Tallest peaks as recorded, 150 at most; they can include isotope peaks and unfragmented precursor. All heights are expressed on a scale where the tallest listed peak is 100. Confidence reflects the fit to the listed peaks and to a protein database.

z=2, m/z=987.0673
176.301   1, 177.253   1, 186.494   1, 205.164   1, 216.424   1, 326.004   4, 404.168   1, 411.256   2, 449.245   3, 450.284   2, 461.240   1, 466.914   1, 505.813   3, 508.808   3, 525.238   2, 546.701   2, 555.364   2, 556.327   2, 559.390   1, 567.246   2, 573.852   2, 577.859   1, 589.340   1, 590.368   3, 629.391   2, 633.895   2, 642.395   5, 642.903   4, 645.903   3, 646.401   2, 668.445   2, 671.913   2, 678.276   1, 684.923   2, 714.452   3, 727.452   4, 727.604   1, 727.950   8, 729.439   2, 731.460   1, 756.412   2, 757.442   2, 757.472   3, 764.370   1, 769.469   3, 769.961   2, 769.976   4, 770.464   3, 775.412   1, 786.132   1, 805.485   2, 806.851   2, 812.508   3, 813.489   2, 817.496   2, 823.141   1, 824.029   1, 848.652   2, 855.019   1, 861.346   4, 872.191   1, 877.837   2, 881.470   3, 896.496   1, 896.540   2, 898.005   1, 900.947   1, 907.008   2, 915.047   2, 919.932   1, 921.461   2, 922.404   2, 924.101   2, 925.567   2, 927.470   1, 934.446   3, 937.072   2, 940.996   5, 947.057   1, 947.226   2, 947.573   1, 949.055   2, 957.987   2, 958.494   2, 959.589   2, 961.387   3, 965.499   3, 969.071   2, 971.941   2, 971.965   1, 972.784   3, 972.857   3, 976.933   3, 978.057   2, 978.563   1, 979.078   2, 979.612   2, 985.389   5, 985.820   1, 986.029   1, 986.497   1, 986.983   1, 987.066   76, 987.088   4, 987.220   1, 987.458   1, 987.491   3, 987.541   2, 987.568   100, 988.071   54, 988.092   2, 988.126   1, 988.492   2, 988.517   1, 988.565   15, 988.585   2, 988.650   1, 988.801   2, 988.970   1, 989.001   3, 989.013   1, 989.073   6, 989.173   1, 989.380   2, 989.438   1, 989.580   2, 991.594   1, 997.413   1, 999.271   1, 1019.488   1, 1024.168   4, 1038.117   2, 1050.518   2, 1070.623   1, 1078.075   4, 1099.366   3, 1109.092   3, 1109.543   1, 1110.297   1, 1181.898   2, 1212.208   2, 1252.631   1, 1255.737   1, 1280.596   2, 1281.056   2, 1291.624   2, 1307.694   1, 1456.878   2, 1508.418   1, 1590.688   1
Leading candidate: IPSYKWKTDSVIGPIRL - 60%
Measured neutral mass: 1972.120 Da
Peaks accounted for: b4 461.240, y5 555.364, b5 589.340, y6 668.445, b6 775.412, precursor-H2O 2+ 978.057, precursor-H2O 2+ isotope 978.563, precursor 2+ 987.066, y10 1070.623

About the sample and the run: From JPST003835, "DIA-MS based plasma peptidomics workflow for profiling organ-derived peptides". The sample derives from Mus musculus. Sample details: material: pancreas; extract: endogenous peptide extract. The workflow contained no protease digestion step. Tandem mass spectra were obtained on timsTOF HT.